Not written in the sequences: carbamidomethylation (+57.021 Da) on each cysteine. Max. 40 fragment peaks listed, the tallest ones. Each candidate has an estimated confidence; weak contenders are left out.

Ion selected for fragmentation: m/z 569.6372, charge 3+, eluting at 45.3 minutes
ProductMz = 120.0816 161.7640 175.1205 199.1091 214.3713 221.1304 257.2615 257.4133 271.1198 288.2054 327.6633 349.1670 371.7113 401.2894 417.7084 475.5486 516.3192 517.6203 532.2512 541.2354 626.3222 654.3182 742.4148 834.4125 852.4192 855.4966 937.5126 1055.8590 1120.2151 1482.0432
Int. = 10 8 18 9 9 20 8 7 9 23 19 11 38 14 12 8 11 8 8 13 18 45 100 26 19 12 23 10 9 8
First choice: RHCSLPTIPEDILR
Match confidence: near certain
Chemical formula: C73H123N23O22S
Monoisotopic mass: 1705.8934 Da
Precursor error: -2.1 ppm
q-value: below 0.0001
Protein: Protein lap4 isoform X1 (LOC113496801, A0A7E5VUW9)
Precursor neutral mass: 1705.890 Da
Peaks accounted for: [(175.12, "y1"), (199.11, "internal PT"), (271.12, "b4^2+"), (288.21, "y2"), (327.66, "b5^2+"), (371.71, "y6^2+"), (401.29, "y3"), (417.71, "b7-H2O^2+"), (516.32, "y4"), (541.24, "b4"), (626.32, "a5"), (654.32, "b5"), (742.41, "y6"), (834.41, "b7-H2O"), (852.42, "b7"), (855.50, "y7")]

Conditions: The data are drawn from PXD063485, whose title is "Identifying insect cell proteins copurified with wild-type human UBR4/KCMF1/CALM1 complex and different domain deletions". Species: Trichoplusia ni. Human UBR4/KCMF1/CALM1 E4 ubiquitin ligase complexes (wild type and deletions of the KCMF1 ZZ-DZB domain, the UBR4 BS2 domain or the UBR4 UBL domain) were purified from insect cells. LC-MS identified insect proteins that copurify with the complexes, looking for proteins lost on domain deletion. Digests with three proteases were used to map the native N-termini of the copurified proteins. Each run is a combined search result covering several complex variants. The sample: strain: High Five cells; material: purified recombinant human UBR4/KCMF1/CALM1 complex with copurified insect proteins; extract: HisTrap affinity and size-exclusion purification. Digestion of the proteins employed trypsin. Data were collected with HCD fragmentation on Orbitrap Exploris 480.